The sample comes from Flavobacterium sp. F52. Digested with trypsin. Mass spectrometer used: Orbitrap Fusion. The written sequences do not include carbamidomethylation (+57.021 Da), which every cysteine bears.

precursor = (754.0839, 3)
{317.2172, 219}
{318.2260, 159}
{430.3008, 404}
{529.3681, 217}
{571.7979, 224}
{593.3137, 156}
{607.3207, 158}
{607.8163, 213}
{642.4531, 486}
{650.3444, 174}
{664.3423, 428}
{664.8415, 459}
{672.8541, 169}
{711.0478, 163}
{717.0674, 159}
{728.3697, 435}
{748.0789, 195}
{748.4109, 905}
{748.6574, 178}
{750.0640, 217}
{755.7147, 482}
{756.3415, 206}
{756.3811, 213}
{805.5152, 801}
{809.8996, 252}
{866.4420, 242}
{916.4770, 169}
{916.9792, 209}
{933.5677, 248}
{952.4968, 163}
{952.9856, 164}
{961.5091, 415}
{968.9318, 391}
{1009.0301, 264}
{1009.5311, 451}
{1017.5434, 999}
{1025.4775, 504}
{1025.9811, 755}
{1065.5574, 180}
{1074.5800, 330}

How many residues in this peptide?
Residue count: 19.

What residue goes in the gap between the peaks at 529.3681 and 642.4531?
The match is leucine or isoleucine (L/I): gap 113.0850, residue mass 113.0841.

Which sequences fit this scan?
ILLQFHQDFANQYLVILGK
Chance of being right: 99%

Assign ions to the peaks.
y3 (317.2172), y4 (430.3008), y5 (529.3681), y6 (642.4531), y7 (805.5152), y8 (933.5677), y17(2+) (1017.5434), b9(2+) (571.7979), b10(2+) (607.3207), b11(2+) (664.3423), b12(2+) (728.3697), b13(2+) (809.8996), b14(2+) (866.4420), y17-NH3(2+) (1009.0301), p-H2O(3+) (748.0789), p-NH3(3+) (748.4109), b11(2+) isotope (664.8415), y17-NH3(2+) isotope (1009.5311)

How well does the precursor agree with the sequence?
The error is -5.2 ppm, given a calculated m/z of 754.0878.

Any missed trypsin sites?
No.

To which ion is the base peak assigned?
Identity of m/z 1017.5434: y17(2+) - the last 17 residues (LQFHQDFANQYLVILGK), charge 2+.